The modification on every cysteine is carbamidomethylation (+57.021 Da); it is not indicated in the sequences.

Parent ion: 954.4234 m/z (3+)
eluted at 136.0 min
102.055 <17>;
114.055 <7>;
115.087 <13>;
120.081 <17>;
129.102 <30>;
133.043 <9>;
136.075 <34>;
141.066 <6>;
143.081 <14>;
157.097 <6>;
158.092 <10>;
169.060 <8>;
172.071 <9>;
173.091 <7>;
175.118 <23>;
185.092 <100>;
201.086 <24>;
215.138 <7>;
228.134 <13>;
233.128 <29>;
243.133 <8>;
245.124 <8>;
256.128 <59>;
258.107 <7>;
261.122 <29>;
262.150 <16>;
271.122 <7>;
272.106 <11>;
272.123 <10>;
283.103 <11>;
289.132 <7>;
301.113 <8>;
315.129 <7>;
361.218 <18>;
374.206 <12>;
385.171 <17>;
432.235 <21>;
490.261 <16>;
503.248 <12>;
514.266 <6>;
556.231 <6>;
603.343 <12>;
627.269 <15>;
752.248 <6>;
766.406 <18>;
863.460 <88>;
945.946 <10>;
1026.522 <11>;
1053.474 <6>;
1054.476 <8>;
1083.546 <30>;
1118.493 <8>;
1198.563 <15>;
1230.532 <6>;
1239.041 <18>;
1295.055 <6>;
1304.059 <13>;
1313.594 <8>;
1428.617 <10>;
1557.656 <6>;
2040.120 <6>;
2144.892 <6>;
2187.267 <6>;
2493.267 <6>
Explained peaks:
102.055  imm E
114.055  b1
115.087  AA-CO internal
120.081  imm F
133.043  imm C(cam)
136.075  imm Y
143.081  AA internal
157.097  a2
158.092  y1-NH3
172.071  GN internal
173.091  AE-CO internal
175.118  y1
185.092  b2
201.086  AE internal
215.138  EL-CO internal
228.134  a3
233.128  YP-CO internal
243.133  EL internal
245.124  y2-NH3
256.128  b3
258.107  AEG internal
261.122  YP internal
262.150  y2
272.123  AAE internal
283.103  EGN-H2O internal
289.132  CK internal
301.113  EGN internal
315.129  NAE internal
361.218  y3
374.206  PYL internal
385.171  b4
432.235  y7++
490.261  y4
503.248  PYLE internal
556.231  b6
603.343  y5
627.269  b7
766.406  y6
863.460  y7
1026.522  y8
1053.474  y17++
1083.546  y9
1198.563  y10
1230.532  y21-NH3++
1239.041  y21++
1295.055  y22-NH3++
1313.594  y11
1428.617  y12
1557.656  y13
Call: [+42.0106]-AAAEGNAELCKFEDDDGYPYLEVSR
Match confidence: high, 99%
Mods: acetylation on the N-terminus | Chemical formula: C123H181N31O46S | Theoretical neutral mass: 2860.2498 Da | Intensity explained: 86% | Backbone bonds with an ion: 20 of 24 | Organism: Brugia malayi | Stretches of unproven order: G5-N6, L9-F12

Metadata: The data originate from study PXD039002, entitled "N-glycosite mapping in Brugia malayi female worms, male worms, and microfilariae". Derived from Brugia malayi. Experimental condition: material: whole worms; time: adult male; treatment: PNGase F deglycosylation in 18O water; extract: total tryptic peptides (no enrichment). Protease: trypsin. MS used: Q Exactive.